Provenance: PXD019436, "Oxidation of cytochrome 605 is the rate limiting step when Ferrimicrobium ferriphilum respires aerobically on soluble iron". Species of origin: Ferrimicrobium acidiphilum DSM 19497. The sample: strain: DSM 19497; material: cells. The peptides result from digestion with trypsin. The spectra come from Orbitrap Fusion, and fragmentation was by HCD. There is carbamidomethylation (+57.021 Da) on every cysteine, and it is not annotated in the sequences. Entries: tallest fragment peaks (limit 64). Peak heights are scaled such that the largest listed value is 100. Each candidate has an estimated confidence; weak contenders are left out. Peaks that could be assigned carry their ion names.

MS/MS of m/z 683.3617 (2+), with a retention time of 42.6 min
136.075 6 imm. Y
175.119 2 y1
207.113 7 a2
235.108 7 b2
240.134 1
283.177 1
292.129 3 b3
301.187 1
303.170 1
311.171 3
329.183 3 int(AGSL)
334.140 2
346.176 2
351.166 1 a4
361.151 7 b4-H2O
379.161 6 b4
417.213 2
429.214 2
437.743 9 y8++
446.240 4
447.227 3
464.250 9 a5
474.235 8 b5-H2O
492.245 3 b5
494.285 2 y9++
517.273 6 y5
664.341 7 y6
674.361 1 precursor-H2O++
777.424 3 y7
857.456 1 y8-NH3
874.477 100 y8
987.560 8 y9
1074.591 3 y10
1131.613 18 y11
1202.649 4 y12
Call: YAGSLPLFGGIDR
Conf.: confident
Other candidates: none found
Precursor error: -0.0 ppm
Share of listed intensity explained: 91%
Cleavages seen: 9 of 12
Protein match: 3-hydroxyacyl-[acyl-carrier-protein] dehydratase FabZ (fabZ, A0A0D8FR67)
Protein positions: 77-89
Precursor neutral mass: 1364.709 Da